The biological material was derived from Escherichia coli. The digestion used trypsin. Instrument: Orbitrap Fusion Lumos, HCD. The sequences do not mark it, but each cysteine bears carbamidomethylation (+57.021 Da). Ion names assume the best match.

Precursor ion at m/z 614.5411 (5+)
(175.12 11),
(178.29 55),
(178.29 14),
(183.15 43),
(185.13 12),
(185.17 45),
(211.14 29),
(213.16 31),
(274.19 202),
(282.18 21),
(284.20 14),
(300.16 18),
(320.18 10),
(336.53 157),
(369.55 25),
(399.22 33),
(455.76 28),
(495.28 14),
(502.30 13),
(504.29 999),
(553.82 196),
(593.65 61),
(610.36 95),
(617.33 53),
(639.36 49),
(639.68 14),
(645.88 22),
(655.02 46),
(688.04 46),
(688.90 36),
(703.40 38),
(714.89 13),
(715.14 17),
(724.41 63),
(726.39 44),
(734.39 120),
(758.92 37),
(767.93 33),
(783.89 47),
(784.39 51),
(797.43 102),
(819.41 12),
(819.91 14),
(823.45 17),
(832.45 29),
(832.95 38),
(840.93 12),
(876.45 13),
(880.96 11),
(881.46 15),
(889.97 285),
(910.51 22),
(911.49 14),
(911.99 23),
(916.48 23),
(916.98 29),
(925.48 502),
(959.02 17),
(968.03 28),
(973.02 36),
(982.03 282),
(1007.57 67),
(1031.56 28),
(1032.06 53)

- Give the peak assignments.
  y1 at 175.12 | int(PL-CO) at 183.15 | int(LA) at 185.13 | a2 at 185.17 | int(PL) at 211.14 | b2 at 213.16 | y2 at 274.19 | int(PLA) at 282.18 | b3 at 284.20 | int(DAL) at 300.16 | y5++ at 320.18 | y9+++ at 336.53 | y10+++ at 369.55 | y7++ at 399.22 | y8++ at 455.76 | y9-H2O++ at 495.28 | y4 at 502.30 | y9++ at 504.29 | y10++ at 553.82 | b17+++ at 593.65 | y11++ at 610.36 | b18+++ at 617.33 | y5 at 639.36 | y12++ at 645.88 | b19+++ at 655.02 | b20+++ at 688.04 | b13++ at 688.90 | y13++ at 703.40 | b14++ at 724.41 | y6 at 726.39 | b15-H2O++ at 758.92 | b15++ at 767.93 | y7 at 797.43 | b16-H2O++ at 823.45 | b16++ at 832.45 | b16++ iso1 at 832.95 | b17-H2O++ at 880.96 | b17-H2O++ iso1 at 881.46 | b17++ at 889.97 | y8 at 910.51 | b18-H2O++ at 916.48 | b18-H2O++ iso1 at 916.98 | b18++ at 925.48 | b19-H2O++ at 973.02 | b19++ at 982.03 | y9 at 1007.57 | b20++ at 1031.56 | b20++ iso1 at 1032.06

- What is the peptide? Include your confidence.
  1) VLALAALHHHVDVASEDALVPLASHLDVR | almost certain